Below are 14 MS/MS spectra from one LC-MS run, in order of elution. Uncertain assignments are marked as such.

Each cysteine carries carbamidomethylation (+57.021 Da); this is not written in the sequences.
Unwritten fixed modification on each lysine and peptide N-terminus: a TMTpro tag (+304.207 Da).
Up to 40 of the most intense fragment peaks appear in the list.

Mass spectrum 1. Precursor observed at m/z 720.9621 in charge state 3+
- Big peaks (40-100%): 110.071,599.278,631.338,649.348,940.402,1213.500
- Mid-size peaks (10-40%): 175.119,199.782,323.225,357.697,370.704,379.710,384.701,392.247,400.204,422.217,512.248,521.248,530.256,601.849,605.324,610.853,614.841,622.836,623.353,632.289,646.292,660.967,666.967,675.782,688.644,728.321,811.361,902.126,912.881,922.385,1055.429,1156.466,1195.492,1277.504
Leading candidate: STS[Phospho]SHGTDEM[Oxidation]ESSSYR (low); STSS[Phospho]HGTDEM[Oxidation]ESSSYR (very low); ST[Phospho]SSHGTDEM[Oxidation]ESSSYR (very low)
Measured neutral mass: 2159.864 Da
Ion assignments (top candidate): y1 = 175.12, y4 = 512.25, y5 = 599.28, y6 = 728.32, y11 = 1277.50, b1 = 392.25, y7-64 = 811.36, y8-64 = 940.40, y9-64 = 1055.43, y11-64 = 1213.50, b4-98 = 649.35, b6-98^2 = 422.22, b8-98^2 = 530.26, immonium H = 110.07

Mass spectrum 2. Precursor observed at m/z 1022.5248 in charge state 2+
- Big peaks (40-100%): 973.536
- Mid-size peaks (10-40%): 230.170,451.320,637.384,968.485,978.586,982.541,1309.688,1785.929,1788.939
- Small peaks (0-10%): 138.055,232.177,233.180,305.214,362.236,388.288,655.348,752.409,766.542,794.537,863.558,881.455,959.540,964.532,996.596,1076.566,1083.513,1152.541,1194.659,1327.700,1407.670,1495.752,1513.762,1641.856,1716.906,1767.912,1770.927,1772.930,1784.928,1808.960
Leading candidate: GKS[Phospho]DSEDGEK (very high)
Measured neutral mass: 2043.035 Da
Order not shown by the fragments: G8-E9
Ion assignments: y1 = 451.32, y3 = 637.38, y4 = 752.41, y5 = 881.46, y6 = 968.49, y7 = 1083.51, b1 = 362.24, b2 = 794.54, b4 = 1076.57, b7 = 1407.67, y8-98 = 1152.54, b3-98 = 863.56, b4-98 = 978.59, b6-98 = 1194.66, b7-98 = 1309.69, b7-98^2 = 655.35, b9-98 = 1495.75, a2 = 766.54, precursor-98^2 = 973.54, cleaved tag = 305.21

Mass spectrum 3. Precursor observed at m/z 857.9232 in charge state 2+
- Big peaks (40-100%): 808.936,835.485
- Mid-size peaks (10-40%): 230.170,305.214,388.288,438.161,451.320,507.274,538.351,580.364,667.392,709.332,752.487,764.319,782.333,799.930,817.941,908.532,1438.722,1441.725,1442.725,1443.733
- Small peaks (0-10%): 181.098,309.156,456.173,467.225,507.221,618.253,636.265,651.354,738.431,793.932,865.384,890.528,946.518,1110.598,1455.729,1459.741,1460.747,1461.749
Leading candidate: SDSDS[Phospho]STLSK (low); SDSDSS[Phospho]TLSK (low)
Measured neutral mass: 1713.832 Da
Ion assignments (top candidate): y1 = 451.32, y2 = 538.35, y4 = 752.49, b2 = 507.27, b4 = 709.33, y6-98 = 908.53, y8-98 = 1110.60, b6-98 = 865.38, precursor-98^2 = 808.94, cleaved tag = 305.21

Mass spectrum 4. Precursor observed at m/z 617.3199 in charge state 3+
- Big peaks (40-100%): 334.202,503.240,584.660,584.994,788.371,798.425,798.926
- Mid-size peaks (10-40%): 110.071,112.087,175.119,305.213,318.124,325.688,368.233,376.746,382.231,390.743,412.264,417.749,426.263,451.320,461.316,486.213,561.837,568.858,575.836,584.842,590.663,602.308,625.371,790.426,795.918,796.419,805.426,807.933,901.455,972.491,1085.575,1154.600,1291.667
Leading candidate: RHS[Phospho]IAIGEVPACR (very high)
Measured neutral mass: 1848.938 Da
Order not shown by the fragments: H2-S3, G7-E8, P10-C12
Ion assignments: y1 = 175.12, y4 = 503.24, y5 = 602.31, y7 = 788.37, y8 = 901.46, y9 = 972.49, y10 = 1085.58, b1 = 461.32, y2-17 = 318.12, y4-17 = 486.21, y11-98 = 1154.60, y12-98 = 1291.67, b3-98^2 = 334.20, b4-98^2 = 390.74, b5-98^2 = 426.26, b8-98^2 = 575.84, b9-98^2 = 625.37, precursor-98^3 = 584.66, immonium H = 110.07, immonium R-17 = 112.09, cleaved tag = 305.21, precursor-98^3 isotope = 584.99

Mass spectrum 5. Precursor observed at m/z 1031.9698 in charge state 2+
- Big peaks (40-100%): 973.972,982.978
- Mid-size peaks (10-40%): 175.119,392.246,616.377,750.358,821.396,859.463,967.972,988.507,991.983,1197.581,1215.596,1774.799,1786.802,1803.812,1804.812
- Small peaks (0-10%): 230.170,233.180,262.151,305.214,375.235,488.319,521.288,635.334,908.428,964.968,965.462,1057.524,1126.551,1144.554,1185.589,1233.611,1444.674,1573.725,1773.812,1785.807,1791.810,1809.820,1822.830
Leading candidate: SENDASS[Phospho]ENEQLLSR (very high)
Measured neutral mass: 2061.925 Da
Order not shown by the fragments: N9-E10
Ion assignments: y1 = 175.12, y2 = 262.15, y3 = 375.24, y4 = 488.32, y5 = 616.38, y7 = 859.46, y8 = 988.51, b1 = 392.25, b2 = 521.29, b3 = 635.33, b4 = 750.36, b5 = 821.40, b6 = 908.43, y9-98 = 1057.52, y10-98 = 1144.55, y11-98 = 1215.60, y13-98 = 1444.67, precursor-98^2 = 982.98, cleaved tag = 305.21

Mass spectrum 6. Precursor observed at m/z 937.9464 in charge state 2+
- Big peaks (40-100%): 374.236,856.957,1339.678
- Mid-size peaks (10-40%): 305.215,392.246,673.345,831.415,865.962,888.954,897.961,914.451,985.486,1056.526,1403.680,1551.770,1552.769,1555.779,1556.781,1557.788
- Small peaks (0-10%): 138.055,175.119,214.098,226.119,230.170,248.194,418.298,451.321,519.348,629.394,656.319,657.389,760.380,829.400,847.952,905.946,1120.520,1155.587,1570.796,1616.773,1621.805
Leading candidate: S[Phospho]PSVAAM[Oxidation]ASPQLCR (high)
Measured neutral mass: 1873.878 Da
Order not shown by the fragments: P2-V4, A5-M7, P10-C13
Ion assignments: y1 = 175.12, y5 = 673.35, y6 = 760.38, y7 = 831.42, y10 = 1120.52, y13 = 1403.68, y5-17 = 656.32, y8-64 = 914.45, y9-64 = 985.49, y10-64 = 1056.53, y11-64 = 1155.59, y13-64 = 1339.68, b4-98 = 657.39, precursor-98^2 = 888.95, precursor-64^2 = 905.95, cleaved tag = 305.22

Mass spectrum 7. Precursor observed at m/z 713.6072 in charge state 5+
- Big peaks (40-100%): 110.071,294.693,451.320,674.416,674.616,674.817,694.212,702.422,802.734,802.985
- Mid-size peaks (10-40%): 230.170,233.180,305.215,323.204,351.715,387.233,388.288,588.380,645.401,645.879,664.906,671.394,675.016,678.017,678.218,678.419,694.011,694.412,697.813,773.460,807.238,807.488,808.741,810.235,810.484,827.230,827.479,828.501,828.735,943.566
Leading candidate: KKS[Phospho]S[Phospho]SEAKPTSLGLAGGHK (very low); KKSS[Phospho]S[Phospho]EAKPTSLGLAGGHK (very low); KKS[Phospho]SS[Phospho]EAKPTSLGLAGGHK (very low)
Measured neutral mass: 3563.000 Da
Ion assignments (top candidate): y1 = 451.32, y2 = 588.38, y2^2 = 294.69, y3 = 645.40, y3^2 = 323.20, y4 = 702.42, y4^2 = 351.72, y5 = 773.46, y5^2 = 387.23, y7 = 943.57, y11^2 = 671.39, precursor-98^5 = 694.01, immonium H = 110.07, cleaved tag = 305.22, precursor-98^5 isotope = 694.21, precursor-98^5 2nd isotope = 694.41

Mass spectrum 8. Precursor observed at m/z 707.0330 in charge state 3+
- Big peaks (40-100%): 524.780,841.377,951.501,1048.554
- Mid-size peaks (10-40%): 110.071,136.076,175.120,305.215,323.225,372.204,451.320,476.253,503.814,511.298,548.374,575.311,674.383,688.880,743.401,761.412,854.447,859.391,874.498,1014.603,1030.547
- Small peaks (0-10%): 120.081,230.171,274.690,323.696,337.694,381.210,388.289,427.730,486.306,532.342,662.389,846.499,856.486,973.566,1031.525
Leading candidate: S[Phospho]NSVSLVPPGSSHTLPR (low); SNS[Phospho]VSLVPPGSSHTLPR (very low)
Measured neutral mass: 2118.077 Da
Ion assignments (top candidate): y1 = 175.12, y4 = 486.31, y8 = 854.45, y8^2 = 427.73, y9 = 951.50, y9^2 = 476.25, y10 = 1048.55, y10^2 = 524.78, y13^2 = 674.38, b5 = 859.39, y10-18 = 1030.55, y10-17 = 1031.53, b3-98 = 575.31, b5-98 = 761.41, b5-18 = 841.38, b6-98 = 874.50, b7-98 = 973.57, immonium H = 110.07, cleaved tag = 305.22

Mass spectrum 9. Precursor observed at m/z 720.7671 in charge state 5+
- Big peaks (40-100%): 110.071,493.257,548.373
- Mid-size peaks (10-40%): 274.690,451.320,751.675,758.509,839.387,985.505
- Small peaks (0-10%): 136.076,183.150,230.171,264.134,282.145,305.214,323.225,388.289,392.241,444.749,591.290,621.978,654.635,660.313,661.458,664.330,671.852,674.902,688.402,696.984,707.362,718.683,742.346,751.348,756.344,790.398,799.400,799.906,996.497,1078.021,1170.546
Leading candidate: YREYS[Phospho]PPYAPSHQQYPPSHATPLPK (high)
Measured neutral mass: 3598.799 Da
Order not shown by the fragments: Y1-A9, P10-Q14, P16-T21
Ion assignments: y1 = 451.32, y2 = 548.37, y2^2 = 274.69, y3 = 661.46, y4 = 758.51, y10^2 = 674.90, b9^2 = 756.34, b14^3 = 696.98, b15^3 = 751.35, b5-98 = 985.51, b5-98^2 = 493.26, b9-98^2 = 707.36, b11-98^2 = 799.40, b11-18^2 = 839.39, PPS-18 internal = 264.13, PPS internal = 282.15, PPSHAT internal = 591.29, immonium H = 110.07, immonium Y = 136.08, cleaved tag = 305.21, b11-98^2 isotope = 799.91

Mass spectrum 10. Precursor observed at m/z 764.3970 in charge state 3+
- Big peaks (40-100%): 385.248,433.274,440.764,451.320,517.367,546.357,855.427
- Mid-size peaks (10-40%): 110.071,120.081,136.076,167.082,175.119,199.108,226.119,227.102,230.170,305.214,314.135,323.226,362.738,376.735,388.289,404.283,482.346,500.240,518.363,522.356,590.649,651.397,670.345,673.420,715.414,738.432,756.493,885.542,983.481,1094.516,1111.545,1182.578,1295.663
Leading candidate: VLSS[Phospho]PQLAQQGQGLMGHR (moderate); VLS[Phospho]SPQLAQQGQGLMGHR (very low)
Measured neutral mass: 2290.169 Da
Ion assignments (top candidate): y1 = 175.12, y4 = 500.24, y6 = 670.35, y8 = 855.43, y9 = 983.48, y10 = 1111.55, y11 = 1182.58, y12 = 1295.66, b1 = 404.28, b2 = 517.37, y10-17 = 1094.52, b4-98 = 673.42, immonium H = 110.07, cleaved tag = 305.21

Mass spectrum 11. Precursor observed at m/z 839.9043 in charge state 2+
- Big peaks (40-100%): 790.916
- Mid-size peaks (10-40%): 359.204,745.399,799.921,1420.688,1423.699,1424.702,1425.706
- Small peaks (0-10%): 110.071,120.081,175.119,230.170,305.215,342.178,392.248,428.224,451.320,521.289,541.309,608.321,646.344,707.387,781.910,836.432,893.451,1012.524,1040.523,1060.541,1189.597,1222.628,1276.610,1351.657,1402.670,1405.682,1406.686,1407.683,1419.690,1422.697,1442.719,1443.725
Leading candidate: SESVEGFLS[Phospho]PSR (very high)
Measured neutral mass: 1677.794 Da
Order not shown by the fragments: L8-S9, P10-S11
Ion assignments: y1 = 175.12, y3 = 359.20, b1 = 392.25, b2 = 521.29, b3 = 608.32, b4 = 707.39, b5 = 836.43, b6 = 893.45, b7 = 1040.52, y3-17 = 342.18, y4-98 = 428.22, y5-98 = 541.31, y7-98 = 745.40, y10-98 = 1060.54, b9-98 = 1222.63, a7 = 1012.52, precursor-98^2 = 790.92, immonium F = 120.08, cleaved tag = 305.22

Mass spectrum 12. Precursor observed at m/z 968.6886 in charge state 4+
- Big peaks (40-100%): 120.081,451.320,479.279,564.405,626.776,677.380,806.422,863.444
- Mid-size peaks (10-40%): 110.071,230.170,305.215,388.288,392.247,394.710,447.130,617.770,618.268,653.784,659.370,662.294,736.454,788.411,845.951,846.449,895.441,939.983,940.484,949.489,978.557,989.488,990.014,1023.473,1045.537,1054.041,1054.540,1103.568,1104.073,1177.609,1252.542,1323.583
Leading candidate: SSPTEGCNDAFVEVGMPRS[Phospho]PSHS[Phospho]GNAGDLK (low); SSPTEGCNDAFVEVGMPRS[Phospho]PS[Phospho]HSGNAGDLK (very low); SSPTEGCNDAFVEVGMPRSPS[Phospho]HS[Phospho]GNAGDLK (very low)
Measured neutral mass: 3870.725 Da
Ion assignments (top candidate): y1 = 451.32, y2 = 564.41, y4 = 736.45, y7 = 978.56, b1 = 392.25, b2 = 479.28, b4 = 677.38, b5 = 806.42, b6 = 863.44, b7 = 1023.47, b9 = 1252.54, b10 = 1323.58, b4-18 = 659.37, b5-18 = 788.41, GCND internal = 447.13, immonium H = 110.07, immonium F = 120.08, cleaved tag = 305.22

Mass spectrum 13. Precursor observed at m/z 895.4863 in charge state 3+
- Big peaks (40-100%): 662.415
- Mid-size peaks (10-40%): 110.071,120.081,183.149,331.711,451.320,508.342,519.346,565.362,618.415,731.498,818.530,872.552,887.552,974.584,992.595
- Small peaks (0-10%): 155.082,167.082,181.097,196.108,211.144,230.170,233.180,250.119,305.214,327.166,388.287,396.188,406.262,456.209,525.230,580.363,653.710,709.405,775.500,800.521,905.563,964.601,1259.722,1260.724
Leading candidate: TLVLSSSPTS[Phospho]PTQEPLPGGK (moderate); TLVLSSSPT[Phospho]SPTQEPLPGGK (very low); TLVLSSSPTSPT[Phospho]QEPLPGGK (very low)
Measured neutral mass: 2683.437 Da
Ion assignments (top candidate): y1 = 451.32, y2 = 508.34, y3 = 565.36, y4 = 662.42, y4^2 = 331.71, y5 = 775.50, y6 = 872.55, b1 = 406.26, b2 = 519.35, b3 = 618.42, b4 = 731.50, b5 = 818.53, b6 = 905.56, b7 = 992.60, b5-18 = 800.52, b6-18 = 887.55, b7-18 = 974.58, b10-98 = 1259.72, a7 = 964.60, PG internal = 155.08, PL-28 internal = 183.15, PL internal = 211.14, PTQ internal = 327.17, PTQE internal = 456.21, cleaved tag = 305.21, b10-98 isotope = 1260.72

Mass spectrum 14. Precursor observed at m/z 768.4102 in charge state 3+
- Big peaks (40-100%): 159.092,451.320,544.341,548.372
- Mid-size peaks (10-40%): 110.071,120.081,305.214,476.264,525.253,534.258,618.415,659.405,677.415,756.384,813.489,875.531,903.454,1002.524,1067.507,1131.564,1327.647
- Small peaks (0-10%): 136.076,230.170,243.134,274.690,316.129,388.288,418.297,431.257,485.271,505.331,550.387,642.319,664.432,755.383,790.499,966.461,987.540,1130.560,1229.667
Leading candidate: GS[Phospho]LPSGTTIEWLEPK (very high)
Measured neutral mass: 2302.209 Da
Order not shown by the fragments: G1-L3, P4-E10
Ion assignments: y1 = 451.32, y2 = 548.37, y2^2 = 274.69, y3 = 677.42, y4 = 790.50, b3 = 642.32, b10 = 1327.65, y3-18 = 659.41, b2-98 = 431.26, b3-98 = 544.34, b7-18 = 966.46, b8-98 = 987.54, b8-18 = 1067.51, b10-98 = 1229.67, IE internal = 243.13, EW internal = 316.13, immonium W = 159.09, cleaved tag = 305.21
Likely interfering peptide: NSSYFVEWIPNNVK, 3+, precursor 769.09. Ions: y2 = 550.39, y3 = 664.43, b4 = 756.38, y5 = 875.53, b5 = 903.45, b6 = 1002.52, b7 = 1131.56

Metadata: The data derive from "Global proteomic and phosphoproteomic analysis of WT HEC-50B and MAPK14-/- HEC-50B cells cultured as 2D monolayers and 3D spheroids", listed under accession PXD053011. The specimen is from Homo sapiens. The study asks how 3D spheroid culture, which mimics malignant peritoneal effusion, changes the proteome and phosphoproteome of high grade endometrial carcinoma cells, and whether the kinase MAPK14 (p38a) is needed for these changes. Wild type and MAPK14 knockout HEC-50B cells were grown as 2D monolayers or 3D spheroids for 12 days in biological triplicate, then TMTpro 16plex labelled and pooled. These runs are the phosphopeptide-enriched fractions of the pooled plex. The sample: strain: HEC-50B; material: cells; time: 12 days culture; extract: phosphopeptides (Fe-NTA enrichment); mixed conditions: wild type and MAPK14 knockout, 2D monolayer and 3D spheroid; fraction: 2. Digestion was done with trypsin. Measured on Orbitrap Exploris 480 (HCD).